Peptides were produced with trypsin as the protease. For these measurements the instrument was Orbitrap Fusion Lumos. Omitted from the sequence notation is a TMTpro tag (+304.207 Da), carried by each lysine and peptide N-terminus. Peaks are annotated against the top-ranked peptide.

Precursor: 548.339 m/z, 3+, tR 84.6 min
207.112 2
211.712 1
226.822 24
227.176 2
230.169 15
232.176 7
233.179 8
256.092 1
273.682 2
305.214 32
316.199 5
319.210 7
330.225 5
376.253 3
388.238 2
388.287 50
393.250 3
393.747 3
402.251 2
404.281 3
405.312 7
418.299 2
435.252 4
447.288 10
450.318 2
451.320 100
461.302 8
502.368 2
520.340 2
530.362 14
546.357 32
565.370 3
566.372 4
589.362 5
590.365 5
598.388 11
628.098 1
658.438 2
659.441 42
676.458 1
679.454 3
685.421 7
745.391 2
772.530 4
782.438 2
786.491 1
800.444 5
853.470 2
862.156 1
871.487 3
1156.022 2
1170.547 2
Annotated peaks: 227.176: int. LL | 305.214: cleaved tag | 376.253: b1 | 447.288: b2 | 451.320: y1 | 546.357: b3 | 598.388: y2 | 659.441: b4 | 685.421: y3 | 772.530: b5 | 782.438: y4-H2O | 800.444: y4 | 853.470: y5-H2O | 871.487: y5
Possible peptides:
1. AAVLLADSFK: 99%
Molecular formula: C64[13C]14H129N13[15N]4O20
Share of listed intensity explained: 54%
Bonds covered: 9 of 9